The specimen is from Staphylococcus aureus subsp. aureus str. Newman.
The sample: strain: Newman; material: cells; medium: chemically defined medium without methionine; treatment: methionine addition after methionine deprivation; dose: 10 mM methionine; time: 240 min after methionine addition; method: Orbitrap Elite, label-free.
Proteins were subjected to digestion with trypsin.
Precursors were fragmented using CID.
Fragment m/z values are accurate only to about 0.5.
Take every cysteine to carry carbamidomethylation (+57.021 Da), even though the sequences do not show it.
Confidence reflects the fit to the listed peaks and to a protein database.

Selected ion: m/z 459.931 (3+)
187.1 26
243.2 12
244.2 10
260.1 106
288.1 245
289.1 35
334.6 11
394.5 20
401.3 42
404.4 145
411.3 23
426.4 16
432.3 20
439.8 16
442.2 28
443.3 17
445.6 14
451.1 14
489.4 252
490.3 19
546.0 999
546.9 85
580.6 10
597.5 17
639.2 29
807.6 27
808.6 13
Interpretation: TWIGIPLWVHR
Estimated probability: 99%
Competing matches: n/a
Chemical formula: C68H100N18O13; Calculated mass: 1376.7717 Da; Share of listed intensity explained: 84%; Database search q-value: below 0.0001; Taxon: Staphylococcus aureus; Order taken from the database: G4-I5, P6-W8, V9-R11
Peak labels: 260.1 is a(2), 288.1 is b(2), 401.3 is b(3), 404.4 is y(6)^2, 411.3 is y(3), 489.4 is y(8)^2, 546.0 is y(9)^2, 639.2 is y(10)^2, 807.6 is y(6), 808.6 is y(6) 13C